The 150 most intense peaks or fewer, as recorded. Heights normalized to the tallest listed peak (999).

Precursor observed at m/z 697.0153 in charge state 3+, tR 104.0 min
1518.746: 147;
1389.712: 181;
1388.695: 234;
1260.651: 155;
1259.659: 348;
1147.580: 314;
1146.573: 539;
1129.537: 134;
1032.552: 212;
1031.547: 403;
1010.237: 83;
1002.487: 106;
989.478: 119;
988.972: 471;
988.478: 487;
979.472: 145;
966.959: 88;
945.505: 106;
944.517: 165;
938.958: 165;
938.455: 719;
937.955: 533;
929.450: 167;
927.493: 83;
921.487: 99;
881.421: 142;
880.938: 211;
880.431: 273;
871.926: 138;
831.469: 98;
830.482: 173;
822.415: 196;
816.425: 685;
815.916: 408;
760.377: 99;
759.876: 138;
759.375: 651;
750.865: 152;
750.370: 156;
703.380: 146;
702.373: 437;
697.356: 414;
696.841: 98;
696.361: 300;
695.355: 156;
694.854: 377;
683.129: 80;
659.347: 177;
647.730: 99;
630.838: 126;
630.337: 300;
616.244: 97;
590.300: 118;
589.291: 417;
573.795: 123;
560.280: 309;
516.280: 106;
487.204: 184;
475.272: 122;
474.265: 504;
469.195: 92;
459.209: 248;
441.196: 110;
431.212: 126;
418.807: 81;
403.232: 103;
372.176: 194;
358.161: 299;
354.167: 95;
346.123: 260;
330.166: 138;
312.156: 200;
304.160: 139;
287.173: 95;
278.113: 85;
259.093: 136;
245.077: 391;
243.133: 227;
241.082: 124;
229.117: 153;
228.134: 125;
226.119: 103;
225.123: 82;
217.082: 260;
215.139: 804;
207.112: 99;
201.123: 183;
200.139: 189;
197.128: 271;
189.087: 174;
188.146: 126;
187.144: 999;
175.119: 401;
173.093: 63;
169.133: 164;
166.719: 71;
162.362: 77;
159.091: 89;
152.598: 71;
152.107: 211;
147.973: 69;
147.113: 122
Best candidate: LTDELEELDSNKLDAVER [99%]
Modifications: none
Elemental formula: C87H145N23O36
Precursor mass error: +0.9 ppm
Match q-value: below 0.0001
Fragment matches: 175.119 y1, 187.144 a2, 188.146 a2 isotope, 189.087 internal TD-CO, 197.128 b2-H2O, 201.123 internal LD-CO, 215.139 b2, 217.082 internal TD, 225.123 internal EL-H2O, 229.117 internal LD, 241.082 internal EE-H2O, 243.133 internal EL, 245.077 internal DE, 259.093 internal EE, 304.160 y2, 312.156 b3-H2O, 330.166 b3, 346.123 internal TDE, 354.167 internal ELE-H2O, 358.161 internal DEL, 372.176 internal ELE, 403.232 y3, 431.212 a4, 441.196 b4-H2O, 459.209 b4, 474.265 y4, 475.272 y4 isotope, 487.204 internal DELE, 516.280 y9++, 573.795 y10++, 589.291 y5, 590.300 y5 isotope, 630.337 y11++, 630.838 y11++ isotope, 694.854 y12++, 695.355 y12++ isotope, 702.373 y6, 703.380 y6 isotope, 750.370 y13-H2O++, 750.865 y13-H2O++ isotope, 759.375 y13++, 759.876 y13++ isotope, 760.377 y13++ 2nd isotope, 815.916 y14++, 816.425 y14++ isotope, 830.482 y7, 871.926 y15-NH3++, 880.431 y15++, 880.938 y15++ isotope, 927.493 y8-NH3, 929.450 y16-NH3++, 937.955 y16++, 938.455 y16++ isotope, 938.958 y16++ 2nd isotope, 944.517 y8, 979.472 y17-H2O++, 988.478 y17++, 988.972 y17++ isotope, 989.478 y17++ 2nd isotope, 1031.547 y9, 1032.552 y9 isotope, 1129.537 y10-NH3, 1146.573 y10, 1147.580 y10 isotope, 1259.659 y11, 1388.695 y12

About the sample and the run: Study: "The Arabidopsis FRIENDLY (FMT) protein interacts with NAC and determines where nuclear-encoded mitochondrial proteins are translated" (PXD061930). The sample was taken from Arabidopsis thaliana. Experimental condition: material: seedlings; time: 8 days growth, 6 h biotin labelling; medium: liquid medium; extract: streptavidin-purified biotinylated proteins, on-bead trypsin digest. For digestion, trypsin was used. Spectra were acquired on Q Exactive Plus.